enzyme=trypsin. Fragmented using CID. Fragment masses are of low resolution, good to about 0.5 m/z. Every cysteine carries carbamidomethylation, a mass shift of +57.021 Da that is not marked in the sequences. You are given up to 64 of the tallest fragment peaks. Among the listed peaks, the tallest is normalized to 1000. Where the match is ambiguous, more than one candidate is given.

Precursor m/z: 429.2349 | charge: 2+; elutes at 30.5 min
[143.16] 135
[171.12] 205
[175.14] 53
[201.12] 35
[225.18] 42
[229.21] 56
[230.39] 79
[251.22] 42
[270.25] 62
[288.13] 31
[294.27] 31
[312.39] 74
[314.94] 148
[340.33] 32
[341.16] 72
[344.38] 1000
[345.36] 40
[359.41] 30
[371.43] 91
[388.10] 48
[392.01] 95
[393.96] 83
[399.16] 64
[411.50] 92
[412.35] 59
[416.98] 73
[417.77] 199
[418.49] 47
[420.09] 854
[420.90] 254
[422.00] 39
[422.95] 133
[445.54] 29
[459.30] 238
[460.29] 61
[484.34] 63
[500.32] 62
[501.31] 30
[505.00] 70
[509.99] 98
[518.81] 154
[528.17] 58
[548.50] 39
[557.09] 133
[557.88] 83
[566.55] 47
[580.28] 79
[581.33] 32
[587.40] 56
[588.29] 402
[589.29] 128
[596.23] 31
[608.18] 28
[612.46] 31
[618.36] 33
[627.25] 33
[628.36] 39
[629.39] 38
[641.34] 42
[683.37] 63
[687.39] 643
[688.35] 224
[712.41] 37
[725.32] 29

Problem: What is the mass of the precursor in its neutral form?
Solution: Multiplying (m/z − 1.00728) by 2 gives a neutral mass of 856.455 Da.

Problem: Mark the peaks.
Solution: {"143.16": "a2+", "171.12": "b2+", "175.14": "y1+", "270.25": "b3+", "344.38": "y5++", "393.96": "y6++", "399.16": "b4+", "420.09": "p-H2O++", "459.30": "y3+", "460.29": "y3+ iso1", "588.29": "y4+", "589.29": "y4+ iso1", "683.37": "b6+", "687.39": "y5+", "688.35": "y5+ iso1"}

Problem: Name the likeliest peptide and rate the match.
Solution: AVVEFHR
Estimated probability: 95%

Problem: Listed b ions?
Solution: b2, b3, b4 and b6.